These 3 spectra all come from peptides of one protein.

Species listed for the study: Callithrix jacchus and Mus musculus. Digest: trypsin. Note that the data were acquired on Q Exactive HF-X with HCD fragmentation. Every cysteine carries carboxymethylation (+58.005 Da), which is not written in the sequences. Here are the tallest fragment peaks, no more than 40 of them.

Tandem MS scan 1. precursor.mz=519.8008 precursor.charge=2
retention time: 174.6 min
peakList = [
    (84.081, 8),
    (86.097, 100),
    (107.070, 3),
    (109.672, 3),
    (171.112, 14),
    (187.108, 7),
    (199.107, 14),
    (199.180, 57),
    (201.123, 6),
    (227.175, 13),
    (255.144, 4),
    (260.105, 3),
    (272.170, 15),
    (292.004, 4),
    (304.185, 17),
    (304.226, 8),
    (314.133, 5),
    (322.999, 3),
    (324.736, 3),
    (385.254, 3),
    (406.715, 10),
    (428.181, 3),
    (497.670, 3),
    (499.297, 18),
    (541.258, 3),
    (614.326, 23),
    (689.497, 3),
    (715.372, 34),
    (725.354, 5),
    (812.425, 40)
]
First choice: LLPTDNLPR
Estimated probability: 0.99
Other contenders: none close
Peaks accounted for:
- 86.10: immonium L/I
- 171.11: internal PT-CO
- 199.11: internal PT
- 199.18: a2
- 227.18: b2
- 255.14: y2-NH3
- 272.17: y2
- 314.13: internal PTD
- 385.25: y3
- 406.72: y7++
- 499.30: y4
- 541.26: internal PTDNL
- 614.33: y5
- 715.37: y6
- 812.43: y7

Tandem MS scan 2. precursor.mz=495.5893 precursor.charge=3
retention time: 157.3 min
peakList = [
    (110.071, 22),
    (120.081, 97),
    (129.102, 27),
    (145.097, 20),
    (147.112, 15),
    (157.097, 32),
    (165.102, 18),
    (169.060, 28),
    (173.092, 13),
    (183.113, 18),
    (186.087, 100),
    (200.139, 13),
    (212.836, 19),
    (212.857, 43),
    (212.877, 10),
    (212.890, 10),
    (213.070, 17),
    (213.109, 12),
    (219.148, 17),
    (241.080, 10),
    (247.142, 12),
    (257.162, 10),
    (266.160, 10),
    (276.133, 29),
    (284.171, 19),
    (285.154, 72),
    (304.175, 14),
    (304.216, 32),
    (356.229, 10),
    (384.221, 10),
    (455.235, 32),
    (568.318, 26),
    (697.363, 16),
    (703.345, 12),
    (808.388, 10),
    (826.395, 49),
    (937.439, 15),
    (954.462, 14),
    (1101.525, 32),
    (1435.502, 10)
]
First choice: VGQVFQEELGNHK
Estimated probability: 0.99
Other contenders: none close
Peaks accounted for:
- 110.07: immonium H
- 120.08: immonium F
- 129.10: a2
- 147.11: y1
- 157.10: b2
- 186.09: internal GQ
- 219.15: internal VF-CO
- 247.14: internal VF
- 257.16: a3
- 266.16: y2-H2O
- 276.13: internal FQ
- 284.17: y2
- 285.15: b3
- 356.23: a4
- 384.22: b4
- 455.24: y4
- 568.32: y5
- 697.36: y6
- 808.39: y7-H2O
- 826.40: y7
- 937.44: y8-NH3
- 954.46: y8
- 1101.53: y9

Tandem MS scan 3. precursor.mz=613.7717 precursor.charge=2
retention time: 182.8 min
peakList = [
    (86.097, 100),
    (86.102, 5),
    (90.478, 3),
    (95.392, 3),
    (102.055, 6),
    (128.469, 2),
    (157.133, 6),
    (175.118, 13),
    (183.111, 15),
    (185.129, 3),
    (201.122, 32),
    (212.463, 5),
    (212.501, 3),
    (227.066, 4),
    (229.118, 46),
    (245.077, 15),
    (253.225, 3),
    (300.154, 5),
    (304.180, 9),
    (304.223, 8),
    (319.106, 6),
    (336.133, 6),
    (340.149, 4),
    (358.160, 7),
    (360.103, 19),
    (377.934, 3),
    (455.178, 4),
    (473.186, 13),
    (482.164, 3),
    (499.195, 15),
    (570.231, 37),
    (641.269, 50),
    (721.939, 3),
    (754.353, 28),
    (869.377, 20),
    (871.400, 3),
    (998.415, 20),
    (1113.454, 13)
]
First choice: LDEDLAAYCR
Estimated probability: 0.99
Other contenders: none close
Peaks accounted for:
- 86.10: immonium L/I
- 102.06: immonium E
- 157.13: internal LA-CO
- 175.12: y1
- 185.13: internal LA
- 201.12: a2
- 227.07: internal DE-H2O
- 229.12: b2
- 245.08: internal DE
- 300.15: internal DLA
- 319.11: y2-NH3
- 336.13: y2
- 340.15: b3-H2O
- 358.16: b3
- 360.10: internal DED
- 455.18: b4-H2O
- 473.19: b4
- 482.16: y3-NH3
- 499.20: y3
- 570.23: y4
- 641.27: y5
- 754.35: y6
- 869.38: y7
- 998.42: y8
- 1113.45: y9

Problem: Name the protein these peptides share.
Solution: 2',3'-cyclic-nucleotide 3'-phosphodiesterase (CNP, A0A8I3X301, Callithrix jacchus).

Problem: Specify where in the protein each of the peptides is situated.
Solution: LDEDLAAYCR (185-194), VGQVFQEELGNHK (287-299), LLPTDNLPR (399-407).

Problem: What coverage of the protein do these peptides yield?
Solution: The sequence coverage is 32 of 503 residues, equal to 6%.